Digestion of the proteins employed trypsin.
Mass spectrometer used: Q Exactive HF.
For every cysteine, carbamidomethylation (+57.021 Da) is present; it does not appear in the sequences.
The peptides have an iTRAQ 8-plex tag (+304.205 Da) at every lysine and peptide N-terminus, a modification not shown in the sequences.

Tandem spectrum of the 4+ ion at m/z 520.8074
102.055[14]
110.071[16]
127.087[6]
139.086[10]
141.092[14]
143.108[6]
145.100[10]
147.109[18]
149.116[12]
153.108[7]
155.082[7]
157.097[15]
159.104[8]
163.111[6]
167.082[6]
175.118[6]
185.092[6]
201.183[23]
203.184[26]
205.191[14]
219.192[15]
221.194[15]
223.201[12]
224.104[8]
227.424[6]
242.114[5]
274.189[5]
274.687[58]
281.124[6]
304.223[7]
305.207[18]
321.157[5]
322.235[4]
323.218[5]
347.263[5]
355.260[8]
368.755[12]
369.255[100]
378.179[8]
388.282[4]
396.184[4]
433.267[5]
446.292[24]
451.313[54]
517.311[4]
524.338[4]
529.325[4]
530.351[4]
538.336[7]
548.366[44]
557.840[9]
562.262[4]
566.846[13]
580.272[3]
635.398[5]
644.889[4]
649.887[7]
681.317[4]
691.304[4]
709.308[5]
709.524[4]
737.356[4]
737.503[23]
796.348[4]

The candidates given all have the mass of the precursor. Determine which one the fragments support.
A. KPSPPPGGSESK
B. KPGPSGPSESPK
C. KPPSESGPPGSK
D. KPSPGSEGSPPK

B = KPGPSGPSESPK. Match counts for b and y ions: 4 for A, 9 for B, 3 for C and 7 for D.

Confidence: 99%
Interpreted peaks:
m/z 102.055: Imm-E
m/z 127.087: int PG-CO
m/z 155.082: int PG
m/z 157.097: int PS-CO
m/z 167.082: int PS-H2O
m/z 185.092: int PS
m/z 274.687: y2++
m/z 305.207: cleaved tag
m/z 369.255: b1++
m/z 396.184: int PGPSG
m/z 446.292: b3++
m/z 451.313: y1
m/z 529.325: b5-H2O++
m/z 538.336: b5++
m/z 548.366: y2
m/z 557.840: b6-H2O++
m/z 566.846: b6++
m/z 635.398: y3
m/z 649.887: b8-H2O++
m/z 737.503: b1